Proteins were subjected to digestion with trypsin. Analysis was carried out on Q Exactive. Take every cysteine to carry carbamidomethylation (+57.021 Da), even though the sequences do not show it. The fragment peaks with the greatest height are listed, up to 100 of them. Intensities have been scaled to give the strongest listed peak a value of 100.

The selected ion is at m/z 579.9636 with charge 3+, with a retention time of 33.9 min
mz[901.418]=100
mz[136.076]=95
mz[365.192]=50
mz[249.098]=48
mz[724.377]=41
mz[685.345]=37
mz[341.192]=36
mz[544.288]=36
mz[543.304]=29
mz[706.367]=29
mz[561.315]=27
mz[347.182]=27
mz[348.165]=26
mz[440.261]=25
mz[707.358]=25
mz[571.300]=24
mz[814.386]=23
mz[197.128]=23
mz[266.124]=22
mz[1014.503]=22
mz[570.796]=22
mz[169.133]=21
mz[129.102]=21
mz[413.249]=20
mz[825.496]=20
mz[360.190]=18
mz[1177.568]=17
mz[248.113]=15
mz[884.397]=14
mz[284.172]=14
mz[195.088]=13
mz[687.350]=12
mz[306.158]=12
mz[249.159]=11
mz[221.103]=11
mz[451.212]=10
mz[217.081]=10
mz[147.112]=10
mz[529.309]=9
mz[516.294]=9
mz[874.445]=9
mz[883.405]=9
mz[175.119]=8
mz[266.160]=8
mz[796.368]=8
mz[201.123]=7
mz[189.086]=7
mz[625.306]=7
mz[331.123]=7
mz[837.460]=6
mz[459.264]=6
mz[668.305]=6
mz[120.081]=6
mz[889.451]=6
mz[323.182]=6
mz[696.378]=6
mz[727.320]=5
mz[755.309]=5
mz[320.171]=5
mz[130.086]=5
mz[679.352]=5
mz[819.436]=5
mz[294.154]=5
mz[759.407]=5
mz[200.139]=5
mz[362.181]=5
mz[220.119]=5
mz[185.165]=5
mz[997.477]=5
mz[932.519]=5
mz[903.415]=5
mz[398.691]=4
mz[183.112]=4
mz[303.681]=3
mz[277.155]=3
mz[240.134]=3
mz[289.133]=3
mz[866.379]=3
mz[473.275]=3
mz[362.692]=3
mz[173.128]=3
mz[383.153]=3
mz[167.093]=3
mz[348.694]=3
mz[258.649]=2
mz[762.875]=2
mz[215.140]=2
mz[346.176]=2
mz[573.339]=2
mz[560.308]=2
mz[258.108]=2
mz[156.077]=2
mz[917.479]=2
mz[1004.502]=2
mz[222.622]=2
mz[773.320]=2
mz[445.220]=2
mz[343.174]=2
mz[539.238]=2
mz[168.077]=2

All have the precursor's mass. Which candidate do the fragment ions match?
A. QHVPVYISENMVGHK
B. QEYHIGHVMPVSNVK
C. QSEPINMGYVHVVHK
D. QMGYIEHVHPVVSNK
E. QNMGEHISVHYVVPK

Candidate A: QHVPVYISENMVGHK.

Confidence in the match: firm
Peak assignments:
129.102	y1-H2O
130.086	y1-NH3
136.076	immonium Y
147.112	y1
167.093	int GH-CO
169.133	int VP-CO
173.128	int IS-CO
183.112	int IS-H2O
189.086	int SE-CO
195.088	int GH
197.128	int VP
201.123	int IS
217.081	int SE
222.622	b4-H2O 2+
248.113	b2-H2O
249.098	b2-NH3
249.159	int YI-CO
266.124	b2
266.160	y2-H2O
277.155	int YI
284.172	y2
294.154	int VGH
323.182	y3-H2O
331.123	int SEN
341.192	y3
343.174	y6 2+
347.182	b3-H2O
348.165	b3-NH3
360.190	int PVY
362.692	b6 2+
365.192	b3
398.691	y7-H2O 2+
440.261	y4
445.220	b4-NH3
451.212	y8 2+
473.275	int PVYI
543.304	b5-H2O
544.288	b5-NH3
560.308	int PVYIS
561.315	b5
571.300	y5
685.345	y6
687.350	y12 2+
696.378	a6
706.367	b6-H2O
724.377	b6
814.386	y7
837.460	b7
883.405	y8-H2O
884.397	y8-NH3
901.418	y8
997.477	y9-NH3
1014.503	y9
1177.568	y10